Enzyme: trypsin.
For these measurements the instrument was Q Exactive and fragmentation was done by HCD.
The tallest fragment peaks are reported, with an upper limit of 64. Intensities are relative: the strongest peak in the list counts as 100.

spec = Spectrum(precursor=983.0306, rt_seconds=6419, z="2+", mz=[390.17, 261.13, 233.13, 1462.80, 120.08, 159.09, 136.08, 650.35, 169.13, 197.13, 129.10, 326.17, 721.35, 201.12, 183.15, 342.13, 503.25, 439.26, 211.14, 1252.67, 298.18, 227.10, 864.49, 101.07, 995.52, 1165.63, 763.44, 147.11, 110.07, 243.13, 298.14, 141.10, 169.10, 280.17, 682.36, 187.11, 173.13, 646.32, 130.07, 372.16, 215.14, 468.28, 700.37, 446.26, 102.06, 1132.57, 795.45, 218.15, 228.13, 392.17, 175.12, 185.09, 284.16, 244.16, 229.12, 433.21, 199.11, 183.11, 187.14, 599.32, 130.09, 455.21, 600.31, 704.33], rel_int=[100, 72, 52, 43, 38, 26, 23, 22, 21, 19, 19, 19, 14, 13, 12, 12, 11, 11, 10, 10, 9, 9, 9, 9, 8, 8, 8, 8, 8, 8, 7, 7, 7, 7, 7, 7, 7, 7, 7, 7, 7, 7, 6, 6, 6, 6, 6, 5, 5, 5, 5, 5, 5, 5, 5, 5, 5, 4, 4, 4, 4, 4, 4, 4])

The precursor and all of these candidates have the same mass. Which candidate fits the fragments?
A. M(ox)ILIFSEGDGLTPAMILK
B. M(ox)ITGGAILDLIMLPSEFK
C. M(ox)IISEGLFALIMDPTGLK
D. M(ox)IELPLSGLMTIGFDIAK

Answer: D
Series b and y, matched ions: 2 for A, 2 for B, 2 for C and 14 for D.

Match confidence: 0.99
Peak annotations: 390.17 (b3), 261.13 (b2), 233.13 (a2), 1462.80 (y14), 120.08 (immonium F), 650.35 (y6), 197.13 (b2-CH4SO), 129.10 (y1-H2O), 326.17 (b3-CH4SO), 201.12 (y2-NH3), 183.15 (int. LP-CO), 503.25 (b4), 439.26 (b4-CH4SO), 211.14 (int. LP), 1252.67 (y12), 298.18 (int. PLS), 864.49 (y8), 995.52 (y9), 1165.63 (y11), 763.44 (y7), 147.11 (y1), 243.13 (int. IE), 280.17 (int. PLS-H2O), 372.16 (b3-H2O), 215.14 (int. TI), 468.28 (int. PLSGL), 446.26 (y4), 102.06 (immonium E), 218.15 (y2), 229.12 (int. DI), 433.21 (int. IGFD), 187.14 (int. TI-CO), 130.09 (y1-NH3), 600.31 (b5)